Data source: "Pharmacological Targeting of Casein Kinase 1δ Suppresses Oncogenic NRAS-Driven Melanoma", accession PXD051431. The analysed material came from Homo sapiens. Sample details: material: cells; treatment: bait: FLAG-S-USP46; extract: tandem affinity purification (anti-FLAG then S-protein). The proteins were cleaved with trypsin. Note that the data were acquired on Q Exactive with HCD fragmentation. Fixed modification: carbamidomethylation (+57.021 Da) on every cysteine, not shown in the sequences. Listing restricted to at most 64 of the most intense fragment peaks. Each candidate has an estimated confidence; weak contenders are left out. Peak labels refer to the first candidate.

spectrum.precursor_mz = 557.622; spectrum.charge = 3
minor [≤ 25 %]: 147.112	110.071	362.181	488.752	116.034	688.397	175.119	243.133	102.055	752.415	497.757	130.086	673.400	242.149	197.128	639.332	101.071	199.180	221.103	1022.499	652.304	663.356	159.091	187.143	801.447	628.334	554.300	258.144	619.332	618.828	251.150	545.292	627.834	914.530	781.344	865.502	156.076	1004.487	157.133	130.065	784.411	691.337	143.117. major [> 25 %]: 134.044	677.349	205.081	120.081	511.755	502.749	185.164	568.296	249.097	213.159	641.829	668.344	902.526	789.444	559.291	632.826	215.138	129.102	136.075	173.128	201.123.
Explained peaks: 134.044 = y1 +D; 205.081 = y2 +A; 243.133 = b2 +EL; 691.337 = b5 +YER; 1022.499 = b8 +PPH; 511.755 = b8++; 568.296 = b9++ +L; 641.829 = b10++ +F; 677.349 = b11++ +A; 116.034 = y1-H2O; 1004.487 = b8-H2O; 502.749 = b8-H2O++; 559.291 = b9-H2O++; 632.826 = b10-H2O++; 668.344 = b11-H2O++; 102.055 = a1; 215.138 = a2; 251.150 = int HL; 663.356 = int PPHLFA; 110.071 = H immonium; 120.081 = F immonium; 136.075 = Y immonium
Possible identities:
1. ELYERPPHLFAIAD - firm, 99%
Molecular formula: C78H115N19O22; Calculated mass: 1669.8464 Da; Matched intensity: 52%; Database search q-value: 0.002; From protein: Unconventional myosin-Id (MYO1D, O94832); Protein's organism: Homo sapiens